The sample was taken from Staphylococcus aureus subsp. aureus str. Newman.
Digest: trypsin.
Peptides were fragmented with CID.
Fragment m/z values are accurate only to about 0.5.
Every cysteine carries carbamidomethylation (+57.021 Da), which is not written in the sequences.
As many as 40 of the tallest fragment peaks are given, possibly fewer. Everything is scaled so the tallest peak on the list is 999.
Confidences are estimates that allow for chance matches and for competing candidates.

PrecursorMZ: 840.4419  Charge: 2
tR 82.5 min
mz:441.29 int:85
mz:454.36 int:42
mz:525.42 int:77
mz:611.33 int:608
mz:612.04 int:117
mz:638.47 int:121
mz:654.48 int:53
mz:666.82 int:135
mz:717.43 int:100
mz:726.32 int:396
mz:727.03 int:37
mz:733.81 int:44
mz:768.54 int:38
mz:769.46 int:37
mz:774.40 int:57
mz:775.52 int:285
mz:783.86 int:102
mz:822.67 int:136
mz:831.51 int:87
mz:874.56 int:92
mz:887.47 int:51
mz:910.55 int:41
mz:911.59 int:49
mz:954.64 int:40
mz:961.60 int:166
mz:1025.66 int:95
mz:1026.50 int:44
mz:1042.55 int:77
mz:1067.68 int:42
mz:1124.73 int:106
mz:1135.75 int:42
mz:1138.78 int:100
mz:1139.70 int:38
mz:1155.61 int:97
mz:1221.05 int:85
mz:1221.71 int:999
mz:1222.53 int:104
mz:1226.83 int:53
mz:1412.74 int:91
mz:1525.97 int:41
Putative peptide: IDTEPYSVHLAGELK(+8.01), near certain, 99%
Mods: a heavy SILAC label on K15
Elemental formula: C69[13C]6H118N16[15N]2O25
Theoretical neutral mass: 1678.8658 Da
Precursor mass error: +2.1 ppm
Cleavages seen: 12 of 14
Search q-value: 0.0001
Order not fixed by the main ion series: T3-E4, G12-E13
Annotated peaks:
441.29,b4-H2O
454.36,y4
525.42,y5
611.33,y11²⁺
638.47,y6
666.82,y12-H2O²⁺
717.43,y13-H2O²⁺
726.32,y13²⁺
775.52,y7
783.86,y14²⁺
831.51,p-H2O²⁺
874.56,y8
887.47,b8-H2O
961.60,y9
1042.55,b9
1124.73,y10
1155.61,b10
1221.71,y11
1222.53,y11 13C
1226.83,b11
1412.74,b13
1525.97,b14